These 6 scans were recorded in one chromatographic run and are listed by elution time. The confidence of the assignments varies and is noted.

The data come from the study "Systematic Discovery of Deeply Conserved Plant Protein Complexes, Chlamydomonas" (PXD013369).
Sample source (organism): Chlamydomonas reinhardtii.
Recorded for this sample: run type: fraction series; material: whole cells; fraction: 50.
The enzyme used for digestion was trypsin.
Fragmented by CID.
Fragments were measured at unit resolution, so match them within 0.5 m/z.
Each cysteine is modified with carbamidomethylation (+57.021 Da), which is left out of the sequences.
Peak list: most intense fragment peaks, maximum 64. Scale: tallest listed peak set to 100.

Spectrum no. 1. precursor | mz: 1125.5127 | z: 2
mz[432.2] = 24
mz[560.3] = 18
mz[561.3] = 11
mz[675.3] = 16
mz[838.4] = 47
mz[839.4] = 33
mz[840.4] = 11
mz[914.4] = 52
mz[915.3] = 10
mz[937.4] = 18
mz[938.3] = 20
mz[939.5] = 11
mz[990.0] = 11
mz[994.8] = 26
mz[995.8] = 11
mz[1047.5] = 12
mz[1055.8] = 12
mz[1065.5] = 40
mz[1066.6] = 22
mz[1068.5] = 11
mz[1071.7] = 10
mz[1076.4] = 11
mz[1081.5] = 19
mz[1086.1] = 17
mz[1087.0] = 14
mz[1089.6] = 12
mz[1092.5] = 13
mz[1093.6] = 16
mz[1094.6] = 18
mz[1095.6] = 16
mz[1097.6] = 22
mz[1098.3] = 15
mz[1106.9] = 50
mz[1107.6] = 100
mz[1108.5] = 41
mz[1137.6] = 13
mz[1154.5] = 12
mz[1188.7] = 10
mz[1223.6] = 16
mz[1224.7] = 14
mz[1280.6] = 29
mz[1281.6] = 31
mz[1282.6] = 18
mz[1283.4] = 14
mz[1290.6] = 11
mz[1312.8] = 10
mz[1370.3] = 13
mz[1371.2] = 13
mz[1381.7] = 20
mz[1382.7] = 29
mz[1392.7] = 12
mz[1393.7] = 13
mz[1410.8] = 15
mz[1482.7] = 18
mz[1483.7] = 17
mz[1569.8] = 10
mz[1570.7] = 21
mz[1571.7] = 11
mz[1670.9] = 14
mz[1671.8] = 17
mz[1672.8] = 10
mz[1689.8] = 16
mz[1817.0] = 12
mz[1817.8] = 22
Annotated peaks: 432.2 y3 +PCR; 675.3 y5 +DQ; 838.4 y6 +Y; 937.4 y7 +V; 1065.5 y8 +Q; 1223.6 y10 +SA; 1280.6 y11 +G; 1381.7 y12 +T; 1482.7 y13 +T; 1569.8 y14 +S; 1410.8 b14; 1817.0 b17 +YDQ; 1047.5 y8-18; 1094.6 b11-18; 1392.7 b14-18; 1393.7 b14-17; 1671.8 b16-17; 1382.7 a14; 560.3 y4 or b5-18; 1670.9 y15 or b16-18; 839.4 y6 isotope; 1066.6 y8 isotope; 1224.7 y10 isotope; 1483.7 y13 isotope; 1672.8 b16-17 isotope
Suggested sequence: YTLEATSTTGSAQVYDQPCR isolated at M+2 - 95%
Molecular formula: C94H146N26O36S
Bond coverage: 10 of 19

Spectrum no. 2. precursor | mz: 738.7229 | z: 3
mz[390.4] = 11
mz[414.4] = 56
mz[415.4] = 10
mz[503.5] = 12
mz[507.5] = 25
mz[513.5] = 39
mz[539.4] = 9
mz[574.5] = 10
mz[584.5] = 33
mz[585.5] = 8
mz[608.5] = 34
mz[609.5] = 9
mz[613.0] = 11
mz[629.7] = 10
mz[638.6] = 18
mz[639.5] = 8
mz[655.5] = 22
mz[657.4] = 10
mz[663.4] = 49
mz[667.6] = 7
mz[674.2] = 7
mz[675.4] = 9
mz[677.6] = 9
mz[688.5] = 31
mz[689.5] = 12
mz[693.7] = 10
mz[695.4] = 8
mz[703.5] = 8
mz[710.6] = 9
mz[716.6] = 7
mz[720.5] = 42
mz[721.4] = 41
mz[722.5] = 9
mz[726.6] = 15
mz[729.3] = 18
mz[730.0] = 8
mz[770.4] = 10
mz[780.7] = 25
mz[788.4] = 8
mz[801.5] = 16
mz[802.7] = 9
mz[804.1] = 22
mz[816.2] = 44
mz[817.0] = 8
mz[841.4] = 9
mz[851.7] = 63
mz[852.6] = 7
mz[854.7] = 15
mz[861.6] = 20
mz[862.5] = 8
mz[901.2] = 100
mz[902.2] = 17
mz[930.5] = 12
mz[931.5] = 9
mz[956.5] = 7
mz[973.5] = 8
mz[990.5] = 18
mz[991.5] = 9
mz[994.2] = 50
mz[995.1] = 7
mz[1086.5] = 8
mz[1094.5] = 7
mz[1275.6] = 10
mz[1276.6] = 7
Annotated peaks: 414.4 y4; 513.5 y5 +V; 584.5 y6 +A; 655.5 y7 +A; 726.6 y8 +A; 613.0 y14^2; 804.1 y18^2; 854.7 y19^2 +T; 507.5 b6; 608.5 b7 +T; 861.6 b10 +PGV; 990.5 b11 +E; 780.7 b18^2; 816.2 b19^2 +A; 851.7 b20^2 +A; 901.2 b21^2 +V; 677.6 y15^2 or a8; 415.4 y4 isotope; 585.5 y6 isotope; 609.5 b7 isotope; 862.5 b10 isotope; 991.5 b11 isotope
Suggested sequence: PAPAGITPGVEPAAGSDAAAVPAAR - 90%
Molecular formula: C96H156N28O32
Error: +1.3 ppm
Bond coverage: 9 of 24

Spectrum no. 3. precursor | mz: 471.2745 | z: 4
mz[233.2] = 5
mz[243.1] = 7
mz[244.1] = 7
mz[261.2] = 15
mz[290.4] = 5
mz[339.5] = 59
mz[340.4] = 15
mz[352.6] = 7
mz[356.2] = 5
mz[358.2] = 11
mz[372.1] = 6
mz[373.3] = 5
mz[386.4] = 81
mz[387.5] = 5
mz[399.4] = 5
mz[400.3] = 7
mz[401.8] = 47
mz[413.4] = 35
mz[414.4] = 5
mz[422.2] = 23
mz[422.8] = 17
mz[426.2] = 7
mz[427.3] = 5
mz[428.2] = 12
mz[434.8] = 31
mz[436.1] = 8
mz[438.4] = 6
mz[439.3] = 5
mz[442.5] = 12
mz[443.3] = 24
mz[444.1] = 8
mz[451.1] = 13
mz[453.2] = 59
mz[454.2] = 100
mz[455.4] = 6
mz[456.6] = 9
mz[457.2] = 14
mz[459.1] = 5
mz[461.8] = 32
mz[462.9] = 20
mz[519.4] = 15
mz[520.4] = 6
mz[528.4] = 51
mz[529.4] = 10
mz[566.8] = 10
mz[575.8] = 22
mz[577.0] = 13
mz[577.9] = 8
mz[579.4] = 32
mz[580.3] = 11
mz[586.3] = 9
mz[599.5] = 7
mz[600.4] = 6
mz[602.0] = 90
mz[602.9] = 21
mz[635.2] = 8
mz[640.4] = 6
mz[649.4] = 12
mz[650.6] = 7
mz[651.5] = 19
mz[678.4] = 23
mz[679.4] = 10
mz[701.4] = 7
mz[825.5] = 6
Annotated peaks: 635.2 y5; 422.2 y7^2 +AH; 528.4 y9^2 +LV; 602.0 y10^2 +F; 401.8 y10^3; 651.5 y11^2 +V; 434.8 y11^3; 579.4 b5; 678.4 b6 +V; 825.5 b7 +F; 413.4 b7^2; 356.2 y3-18; 457.2 y4-18; 519.4 b9^2 or y9-18^2; 580.3 b5 isotope; 679.4 b6 isotope
Suggested sequence: LRPVIVFLVAHCTAQR isolated at M+2 - 85%
Molecular formula: C85H142N26O20S
Bond coverage: 5 of 15

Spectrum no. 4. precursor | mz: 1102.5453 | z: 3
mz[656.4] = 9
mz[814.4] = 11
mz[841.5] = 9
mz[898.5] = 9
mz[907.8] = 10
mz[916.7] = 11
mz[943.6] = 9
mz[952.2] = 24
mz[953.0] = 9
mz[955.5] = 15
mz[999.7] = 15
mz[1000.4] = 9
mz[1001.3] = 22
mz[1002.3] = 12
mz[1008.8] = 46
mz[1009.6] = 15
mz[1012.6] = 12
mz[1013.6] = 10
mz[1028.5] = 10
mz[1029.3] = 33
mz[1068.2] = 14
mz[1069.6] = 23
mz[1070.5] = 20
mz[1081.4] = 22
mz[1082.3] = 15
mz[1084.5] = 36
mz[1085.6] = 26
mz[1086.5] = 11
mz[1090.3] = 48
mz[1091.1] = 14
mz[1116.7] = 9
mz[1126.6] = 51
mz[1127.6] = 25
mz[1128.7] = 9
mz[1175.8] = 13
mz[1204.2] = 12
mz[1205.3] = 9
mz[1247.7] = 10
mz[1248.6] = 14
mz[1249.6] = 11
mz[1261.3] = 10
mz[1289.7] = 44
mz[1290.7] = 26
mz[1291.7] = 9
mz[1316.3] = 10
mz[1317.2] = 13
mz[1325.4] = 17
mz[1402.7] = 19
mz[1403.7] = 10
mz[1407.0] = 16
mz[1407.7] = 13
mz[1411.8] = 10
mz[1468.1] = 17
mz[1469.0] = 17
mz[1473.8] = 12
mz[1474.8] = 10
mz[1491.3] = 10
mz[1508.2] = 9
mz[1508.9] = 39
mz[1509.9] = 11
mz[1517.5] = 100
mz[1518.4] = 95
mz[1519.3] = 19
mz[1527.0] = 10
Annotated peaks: 656.4 y6; 841.5 y9 +GGA; 898.5 y10 +G; 955.5 y11 +G; 1012.6 y12 +G; 1069.6 y13 +G; 1126.6 y14 +G; 1289.7 y15 +Y; 1402.7 y16 +L; 1473.8 y17 +A; 1001.3 y24^2; 1029.3 y25^2 +G; 1407.0 y33^2; 1116.7 b12; 1247.7 b13 +M; 916.7 b21^2; 952.2 b22^2 +A; 1008.8 b23^2 +L; 1090.3 b24^2 +Y; 1175.8 b27^2 +GGG; 1204.2 b28^2 +G; 1261.3 b30^2 +GG; 1325.4 b32^2 +GA; 1517.5 b36^2; 999.7 b23-18^2; 1316.3 b32-18^2; 1013.6 y12 isotope; 1127.6 y14 isotope; 1290.7 y15 isotope; 1403.7 y16 isotope; 1474.8 y17 isotope
Suggested sequence: RPAPAPPGTGVDMGPGGSGTAALYGGGGGGGAGDLVPR isolated at M+1 - 90%
Molecular formula: C140H222N44O47S
Bond coverage: 16 of 37

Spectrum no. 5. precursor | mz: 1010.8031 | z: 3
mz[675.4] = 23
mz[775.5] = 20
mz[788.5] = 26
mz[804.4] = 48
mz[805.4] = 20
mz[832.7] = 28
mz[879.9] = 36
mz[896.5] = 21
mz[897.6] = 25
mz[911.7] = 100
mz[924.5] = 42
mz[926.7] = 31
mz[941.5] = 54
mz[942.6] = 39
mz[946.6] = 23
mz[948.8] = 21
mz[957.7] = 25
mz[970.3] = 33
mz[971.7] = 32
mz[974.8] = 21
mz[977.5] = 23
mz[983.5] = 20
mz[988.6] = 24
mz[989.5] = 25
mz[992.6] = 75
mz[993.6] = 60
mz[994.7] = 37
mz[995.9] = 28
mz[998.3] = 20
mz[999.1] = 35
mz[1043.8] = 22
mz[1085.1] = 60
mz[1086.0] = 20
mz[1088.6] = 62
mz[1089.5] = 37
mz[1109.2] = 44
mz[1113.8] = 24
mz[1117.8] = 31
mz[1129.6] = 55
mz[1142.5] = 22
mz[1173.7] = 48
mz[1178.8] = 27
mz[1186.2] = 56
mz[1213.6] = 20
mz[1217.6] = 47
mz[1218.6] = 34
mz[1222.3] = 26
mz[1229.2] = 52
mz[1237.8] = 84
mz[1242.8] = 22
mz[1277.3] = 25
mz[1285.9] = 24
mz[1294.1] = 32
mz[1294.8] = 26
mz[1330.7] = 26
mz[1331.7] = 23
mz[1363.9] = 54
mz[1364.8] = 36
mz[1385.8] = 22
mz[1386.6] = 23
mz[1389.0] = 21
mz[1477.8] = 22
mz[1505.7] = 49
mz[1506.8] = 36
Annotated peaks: 675.4 y5; 804.4 y6 +E; 941.5 y7 +H; 1088.6 y8 +F; 1217.6 y9 +E; 1330.7 y10 +L; 1477.8 y11 +F; 832.7 y13^2 +DA; 946.6 y15^2 +LD; 1117.8 y18^2 +VDK; 1186.2 y19^2 +H; 1285.9 y21^2 +QA; 1385.8 y23^2 +AE; 971.7 b17^2; 1113.8 b19^2 +FH; 1242.8 b21^2 +EE; 1363.9 b23^2 +LE; 924.5 y23^3 or y7-17; 805.4 y6 isotope; 942.6 y7 isotope; 1089.5 y8 isotope; 1218.6 y9 isotope; 1331.7 y10 isotope
Suggested sequence: CVAEQAHVDKLDDAFLEFHEELEER isolated at M+1 - 98%
Molecular formula: C131H197N35O46S
Bond coverage: 15 of 24

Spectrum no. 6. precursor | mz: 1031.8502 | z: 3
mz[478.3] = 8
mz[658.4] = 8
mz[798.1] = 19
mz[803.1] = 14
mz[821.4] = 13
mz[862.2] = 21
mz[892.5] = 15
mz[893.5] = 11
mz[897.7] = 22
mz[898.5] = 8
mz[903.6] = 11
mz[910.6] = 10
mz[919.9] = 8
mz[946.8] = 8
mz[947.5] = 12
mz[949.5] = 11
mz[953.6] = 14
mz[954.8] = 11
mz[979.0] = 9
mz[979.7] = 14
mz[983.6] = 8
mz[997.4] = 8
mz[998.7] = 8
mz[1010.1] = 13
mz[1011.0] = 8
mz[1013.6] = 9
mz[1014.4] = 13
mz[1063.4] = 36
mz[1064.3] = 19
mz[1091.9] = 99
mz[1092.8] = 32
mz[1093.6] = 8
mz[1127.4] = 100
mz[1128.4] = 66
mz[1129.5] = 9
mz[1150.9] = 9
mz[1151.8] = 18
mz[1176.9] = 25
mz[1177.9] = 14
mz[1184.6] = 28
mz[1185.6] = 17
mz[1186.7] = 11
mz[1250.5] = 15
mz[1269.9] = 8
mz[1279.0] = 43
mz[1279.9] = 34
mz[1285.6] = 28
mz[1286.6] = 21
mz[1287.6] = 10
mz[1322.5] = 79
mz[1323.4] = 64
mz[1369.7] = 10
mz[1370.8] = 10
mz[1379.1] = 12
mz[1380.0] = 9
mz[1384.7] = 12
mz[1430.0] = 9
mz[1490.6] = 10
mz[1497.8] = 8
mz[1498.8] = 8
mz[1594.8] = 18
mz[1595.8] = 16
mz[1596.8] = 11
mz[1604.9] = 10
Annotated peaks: 1286.6 y12; 1498.8 y14 +IV; 979.7 y18^2; 1063.4 y20^2 +PA; 1091.9 y21^2 +G; 1127.4 y22^2 +A; 1279.0 y25^2 +GM[+15.9949]V; 1322.5 y26^2 +S; 1379.1 y27^2 +I; 919.9 y27^3; 1430.0 y28^2 +T; 953.6 y28^3; 910.6 b9; 1369.7 b14; 1497.8 b15 +K; 1594.8 b16 +P; 798.1 b16^2; 954.8 b19^2 +IVT; 1014.4 y9-17; 821.4 b8-18; 892.5 b9-18; 949.5 b10-18; 893.5 b9-18 isotope; 1287.6 y12 isotope; 1370.8 b14 isotope
Suggested sequence: AYTISGM[+15.9949]VAGPAYAKPIVTGPDTN[+0.9840]FFMAGK isolated at M+1 - 50%; alternatively AYTISGM[+15.9949]VAGPAYAKPIVTGPDTNFFMAGK isolated at M+2 - 40%
A deamidated peptide is hard to tell from a heavier isotope of the unmodified one.